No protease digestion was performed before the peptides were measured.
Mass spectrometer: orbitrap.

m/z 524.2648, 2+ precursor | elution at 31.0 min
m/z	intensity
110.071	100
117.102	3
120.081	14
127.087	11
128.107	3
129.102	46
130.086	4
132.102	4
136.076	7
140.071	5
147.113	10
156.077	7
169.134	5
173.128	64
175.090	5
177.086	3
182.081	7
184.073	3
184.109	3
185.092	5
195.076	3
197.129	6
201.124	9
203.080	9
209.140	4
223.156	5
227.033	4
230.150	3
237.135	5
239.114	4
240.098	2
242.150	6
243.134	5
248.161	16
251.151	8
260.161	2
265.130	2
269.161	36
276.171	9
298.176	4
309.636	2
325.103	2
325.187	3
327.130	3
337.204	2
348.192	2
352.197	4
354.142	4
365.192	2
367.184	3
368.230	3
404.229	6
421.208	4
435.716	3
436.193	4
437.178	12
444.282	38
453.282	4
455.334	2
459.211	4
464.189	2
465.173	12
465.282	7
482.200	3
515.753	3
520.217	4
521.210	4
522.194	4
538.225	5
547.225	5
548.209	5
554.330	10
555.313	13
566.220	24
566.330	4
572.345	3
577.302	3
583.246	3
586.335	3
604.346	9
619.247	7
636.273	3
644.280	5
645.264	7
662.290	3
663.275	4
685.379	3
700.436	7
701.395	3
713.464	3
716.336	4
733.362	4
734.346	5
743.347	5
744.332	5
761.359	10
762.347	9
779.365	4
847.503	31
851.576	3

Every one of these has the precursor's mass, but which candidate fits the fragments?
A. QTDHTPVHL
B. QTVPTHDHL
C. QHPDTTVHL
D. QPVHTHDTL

Candidate A. b and y ion matches: 9 for A, 3 for B, 4 for C and 2 for D.

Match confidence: 0.99
Peak assignments: imm. H at 110.071 | y1 at 132.102 | y2-H2O at 251.151 | y2 at 269.161 | int(TPV) at 298.176 | b3-H2O at 327.130 | y6^2 at 352.197 | int(TDH) at 354.142 | y3 at 368.230 | b4-H2O at 464.189 | b4-NH3 at 465.173 | y4 at 465.282 | b4 at 482.200 | prec-NH3^2 at 515.753 | b5-NH3 at 566.220 | y5 at 566.330 | b5 at 583.246 | b6-H2O at 662.290 | b6-NH3 at 663.275 | y6-H2O at 685.379 | b7-H2O at 761.359 | b7-NH3 at 762.347 | b7 at 779.365